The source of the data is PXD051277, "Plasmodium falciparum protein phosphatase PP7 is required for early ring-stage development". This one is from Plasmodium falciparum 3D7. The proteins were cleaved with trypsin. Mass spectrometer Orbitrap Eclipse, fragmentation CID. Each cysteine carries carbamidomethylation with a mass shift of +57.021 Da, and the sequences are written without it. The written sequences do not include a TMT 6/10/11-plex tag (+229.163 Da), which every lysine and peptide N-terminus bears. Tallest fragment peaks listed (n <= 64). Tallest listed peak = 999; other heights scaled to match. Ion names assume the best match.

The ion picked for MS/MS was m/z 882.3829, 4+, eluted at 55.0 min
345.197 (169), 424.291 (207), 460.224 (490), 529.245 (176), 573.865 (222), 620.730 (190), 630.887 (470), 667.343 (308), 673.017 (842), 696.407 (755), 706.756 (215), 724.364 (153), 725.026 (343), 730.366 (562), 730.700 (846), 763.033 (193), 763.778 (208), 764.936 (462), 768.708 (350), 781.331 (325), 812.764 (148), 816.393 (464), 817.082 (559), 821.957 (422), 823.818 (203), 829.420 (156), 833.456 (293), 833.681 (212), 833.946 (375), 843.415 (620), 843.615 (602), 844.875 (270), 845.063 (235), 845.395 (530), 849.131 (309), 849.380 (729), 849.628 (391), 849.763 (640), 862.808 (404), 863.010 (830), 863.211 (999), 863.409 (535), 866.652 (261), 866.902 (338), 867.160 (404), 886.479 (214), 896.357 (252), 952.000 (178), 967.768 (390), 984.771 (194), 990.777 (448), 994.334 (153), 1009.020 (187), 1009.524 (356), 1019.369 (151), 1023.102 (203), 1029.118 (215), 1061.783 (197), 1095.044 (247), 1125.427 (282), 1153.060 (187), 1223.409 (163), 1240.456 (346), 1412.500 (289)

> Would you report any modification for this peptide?
Affirmative: phosphorylation on S3.

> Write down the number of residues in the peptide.
The peptide has 24 residues.

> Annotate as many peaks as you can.
- y3^2 +NKK, 424.291
- y6^2 +GIE, 573.865
- y7^2 +N, 630.887
- y8^2 +M, 696.407
- y9^2 +H, 764.936
- y10^2 +N, 821.957
- y11^2 +E, 886.479
- y12^2 +M, 952.000
- y13^2 +N, 1009.020
- y13^3, 673.017
- y15^2 +GD, 1095.044
- y15^3, 730.366
- y16^3 +D, 768.708
- y18^3 +ND, 845.063
- y22^3, 1023.102
- b1 +D, 345.197
- b2 +D, 460.224
- b6, 994.334
- b8 +ND, 1223.409
- b12^2, 812.764
- b3-H3PO4, 529.245
- b5-H3PO4, 781.331
- b6-H3PO4, 896.357
- b8-H3PO4, 1125.427
- b9-H3PO4, 1240.456
- b9-H3PO4^2, 620.730
- b11-H3PO4, 1412.500
- b11-H3PO4^2, 706.756
- b12-H3PO4^2, 763.778
- b16-H3PO4^2, 1019.369
- y15^3 iso1, 730.700
- y18^3 iso1, 845.395
- y13^2 iso1, 1009.524

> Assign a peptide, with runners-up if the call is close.
DDS[Phospho]HDDNDDGDNMENHMNGIENKK, probability 0.99

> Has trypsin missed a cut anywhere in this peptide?
Cleavage did not occur after K23; the total is 1.

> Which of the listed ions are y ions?
y3, y6, y7, y8, y9, y10, y11, y12, y13, y15, y16, y18 and y22.